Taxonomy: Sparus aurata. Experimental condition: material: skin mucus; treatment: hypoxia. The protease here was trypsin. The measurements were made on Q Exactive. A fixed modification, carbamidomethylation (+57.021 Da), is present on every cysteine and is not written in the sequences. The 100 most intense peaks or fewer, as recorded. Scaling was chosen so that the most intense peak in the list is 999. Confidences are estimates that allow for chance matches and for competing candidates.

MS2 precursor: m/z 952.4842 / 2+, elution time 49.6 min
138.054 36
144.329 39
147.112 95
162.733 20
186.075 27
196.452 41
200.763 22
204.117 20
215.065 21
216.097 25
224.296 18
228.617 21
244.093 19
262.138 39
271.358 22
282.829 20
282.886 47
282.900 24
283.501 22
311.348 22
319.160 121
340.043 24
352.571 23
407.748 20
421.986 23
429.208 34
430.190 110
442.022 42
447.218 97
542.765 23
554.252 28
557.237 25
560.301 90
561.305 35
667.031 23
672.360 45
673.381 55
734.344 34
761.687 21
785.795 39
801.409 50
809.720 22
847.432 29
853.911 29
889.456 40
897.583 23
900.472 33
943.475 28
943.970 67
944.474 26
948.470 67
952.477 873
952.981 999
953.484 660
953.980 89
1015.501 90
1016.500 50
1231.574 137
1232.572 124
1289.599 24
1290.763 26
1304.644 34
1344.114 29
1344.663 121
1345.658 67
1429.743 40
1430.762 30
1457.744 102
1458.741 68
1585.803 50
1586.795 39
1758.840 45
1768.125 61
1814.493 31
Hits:
1. VVSRTEEVDSEIIQGDK [99%]
Elemental formula: C79H134N22O32 | Theoretical neutral mass: 1902.9535 Da | Precursor error: +0.2 ppm | Intensity explained: 79% | Bonds covered: 10 of 16 | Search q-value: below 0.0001 | Protein match: Keratin 97 (LOC115578798, A0A671TRP5) | Residues whose order the peaks leave open: V1-E6, S10-E11
Ions assigned:
- y1, 147.112
- y2, 262.138
- y3, 319.160
- y4, 447.218
- y5, 560.301
- y6, 673.381
- y8, 889.456
- b6, 672.360
- b7, 801.409
- b8, 900.472
- b9, 1015.501
- b11, 1231.574
- b12, 1344.663
- b13, 1457.744
- b14, 1585.803
- y4-H2O, 429.208
- y4-NH3, 430.190
- b10-H2O^2, 542.765
- a13, 1429.743
- precursor-H2O^2, 943.475
- precursor-NH3^2, 943.970
- precursor^2, 952.477
- y5 13C, 561.305
- precursor-NH3^2 13C, 944.474
- precursor^2 13C, 952.981
- precursor^2 13C2, 953.484
- precursor^2 13C3, 953.980
- b9 13C, 1016.500
- b11 13C, 1232.572
- b12 13C, 1345.658
- b13 13C, 1458.741
- b14 13C, 1586.795